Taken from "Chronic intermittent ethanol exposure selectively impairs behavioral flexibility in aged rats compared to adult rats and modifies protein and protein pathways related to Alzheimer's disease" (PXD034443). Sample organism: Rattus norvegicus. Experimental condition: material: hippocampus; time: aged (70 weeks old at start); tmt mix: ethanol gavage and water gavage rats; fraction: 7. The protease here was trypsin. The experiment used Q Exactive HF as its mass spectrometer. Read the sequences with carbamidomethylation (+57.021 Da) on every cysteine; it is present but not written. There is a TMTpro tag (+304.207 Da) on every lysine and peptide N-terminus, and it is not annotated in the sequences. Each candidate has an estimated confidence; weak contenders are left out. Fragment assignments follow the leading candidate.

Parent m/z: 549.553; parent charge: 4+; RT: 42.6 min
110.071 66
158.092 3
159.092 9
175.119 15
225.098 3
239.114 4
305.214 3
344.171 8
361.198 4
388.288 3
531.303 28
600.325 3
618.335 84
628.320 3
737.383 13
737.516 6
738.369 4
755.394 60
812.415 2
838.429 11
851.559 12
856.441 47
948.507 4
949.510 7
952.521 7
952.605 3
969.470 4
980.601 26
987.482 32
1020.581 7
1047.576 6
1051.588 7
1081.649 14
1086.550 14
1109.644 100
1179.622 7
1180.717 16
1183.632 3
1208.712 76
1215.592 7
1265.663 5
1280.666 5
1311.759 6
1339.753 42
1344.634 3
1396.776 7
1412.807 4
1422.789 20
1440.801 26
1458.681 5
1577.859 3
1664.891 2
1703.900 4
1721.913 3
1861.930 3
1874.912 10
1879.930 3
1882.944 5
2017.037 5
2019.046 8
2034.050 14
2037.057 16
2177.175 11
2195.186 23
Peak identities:
- 1109.644: b4
- 618.335: y5
- 1208.712: b5
- 110.071: imm. H
- 755.394: y6
- 856.441: y7
- 1339.753: b6
- 987.482: y8
- 531.303: y4
- 980.601: b3
- 1440.801: b7
- 2195.186: prec
- 1422.789: b7-H2O
- 1180.717: a5
- 175.119: y1
- 1086.550: y9
- 1081.649: a4
- 737.383: y6-H2O
- 851.559: b2
- 838.429: y7-H2O
- 159.092: imm. W
- 344.171: y2-NH3
- 1215.592: y10
- 737.516: b1
- 1311.759: a6
- 1458.681: y12
- 1412.807: a7
- 361.198: y2
- 239.114: TH internal
- 738.369: y6-NH3
- 969.470: y8-H2O
- 1703.900: b10-H2O
- 952.605: a3
- 1721.913: b10
- 305.214: cleaved tag
- 1344.634: y11
- 600.325: y5-H2O
- 225.098: HS internal
- 158.092: y1-NH3
- 1577.859: b8
- 1664.891: b9
Best match: KNEEVMTHSGLWR (prob. 99%)
Molecular formula: C84[13C]14H157N23[15N]4O27S; Calculated mass: 2194.1814 Da; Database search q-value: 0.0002